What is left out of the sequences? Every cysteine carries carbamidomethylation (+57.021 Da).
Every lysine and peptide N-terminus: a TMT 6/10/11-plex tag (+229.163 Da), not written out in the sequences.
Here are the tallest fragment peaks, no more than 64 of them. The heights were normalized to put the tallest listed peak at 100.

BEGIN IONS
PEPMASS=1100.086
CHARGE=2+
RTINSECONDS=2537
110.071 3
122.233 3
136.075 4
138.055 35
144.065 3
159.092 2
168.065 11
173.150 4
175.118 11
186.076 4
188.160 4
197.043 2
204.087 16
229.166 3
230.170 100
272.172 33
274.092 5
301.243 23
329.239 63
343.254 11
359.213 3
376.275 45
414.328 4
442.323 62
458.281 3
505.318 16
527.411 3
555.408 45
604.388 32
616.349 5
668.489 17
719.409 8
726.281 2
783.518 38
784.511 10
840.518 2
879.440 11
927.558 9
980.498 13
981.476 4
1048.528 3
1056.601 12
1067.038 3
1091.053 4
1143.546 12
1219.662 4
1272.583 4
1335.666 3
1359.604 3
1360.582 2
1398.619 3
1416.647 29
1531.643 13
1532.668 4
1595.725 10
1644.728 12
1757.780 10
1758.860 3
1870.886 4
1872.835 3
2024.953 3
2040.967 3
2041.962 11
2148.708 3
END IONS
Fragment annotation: 136.075 is imm Y, 230.170 is tag ion, 301.243 is a1, 329.239 is b1, 376.275 is y1, 414.328 is a2, 442.323 is b2, 505.318 is y2, 527.411 is a3, 555.408 is b3, 604.388 is y3, 668.489 is b4, 719.409 is y4, 783.518 is b5, 879.440 is y5, 927.558 is b7, 980.498 is y6, 1056.601 is b8, 1143.546 is y7, 1219.662 is b9, 1272.583 is y8, 1359.604 is y9, 1398.619 is y10-H2O, 1416.647 is y10
Candidate: VILLDGSEYTCDVEK
Probability correct: 0.99
Modified residues: only the fixed ones; Calculated mass: 2198.1546 Da; Explained intensity: 67%; Backbone bonds with an ion: 14 of 14; Protein match: Band 4.1-like protein 3 (EPB41L3, Q9Y2J2); Order not shown by the fragments: none

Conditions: Organism of origin: Homo sapiens. The sample: run type: fraction series; material: synovial tissue; mixed groups: rheumatoid arthritis pools and osteoarthritis pools; extract: high pH reversed-phase peptide fraction. Enzyme used for proteolysis: trypsin. Run on Q Exactive, fragmented with HCD.